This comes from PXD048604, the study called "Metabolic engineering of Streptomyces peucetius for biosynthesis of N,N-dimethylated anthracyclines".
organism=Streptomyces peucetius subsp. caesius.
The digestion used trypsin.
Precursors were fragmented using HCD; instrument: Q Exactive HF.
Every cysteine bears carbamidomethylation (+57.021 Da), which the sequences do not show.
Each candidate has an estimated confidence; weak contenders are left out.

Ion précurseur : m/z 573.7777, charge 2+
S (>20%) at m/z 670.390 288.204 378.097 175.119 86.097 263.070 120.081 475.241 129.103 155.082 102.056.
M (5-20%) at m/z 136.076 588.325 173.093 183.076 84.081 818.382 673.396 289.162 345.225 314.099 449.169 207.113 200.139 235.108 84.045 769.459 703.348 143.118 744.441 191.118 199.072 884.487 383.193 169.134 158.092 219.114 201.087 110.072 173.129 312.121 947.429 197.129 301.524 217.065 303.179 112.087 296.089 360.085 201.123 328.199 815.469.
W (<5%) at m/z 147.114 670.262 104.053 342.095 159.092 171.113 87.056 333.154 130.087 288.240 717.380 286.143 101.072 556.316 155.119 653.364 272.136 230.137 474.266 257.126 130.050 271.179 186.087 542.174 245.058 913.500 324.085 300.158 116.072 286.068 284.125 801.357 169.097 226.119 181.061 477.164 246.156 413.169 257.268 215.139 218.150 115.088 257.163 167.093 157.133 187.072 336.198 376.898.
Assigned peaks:
mz,ion
86.097,L/I immonium
104.053,M immonium
112.087,R-NH3 immonium
158.092,y1-NH3
175.119,y1
199.072,b2-CH4SO
245.058,b2-H2O
263.070,b2
271.179,y2-NH3
286.143,internal VAD
288.204,y2
300.158,internal ADI
314.099,b3-CH4SO
360.085,b3-H2O
378.097,b3
383.193,internal PVAD
413.169,b4-CH4SO
449.169,a4
474.266,y4
477.164,b4
556.316,y5-NH3
653.364,y6-NH3
670.390,y6
769.459,y7
884.487,y8
Interpretation: M[Oxidation]DDVPVADIR
Confidence: confident, 99%
PTMs: oxidation on M1 | Chemical formula: C47H79N13O18S | Calculated monoisotopic mass: 1145.5387 Da | Intensity explained: 46% | Cleavages seen: 6 of 9 | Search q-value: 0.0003 | Protein: ATP synthase subunit alpha (atpA, A0ABY6IC07) | Location: 457-466 | Taxon: Streptomyces peucetius | Measured neutral mass: 1145.541 Da
Apparently also in the isolation window: EAEDDLWNR (2+), giving b2 201.087, y2 289.162, y3 475.241, y4 588.325, y6 818.382, y7 947.429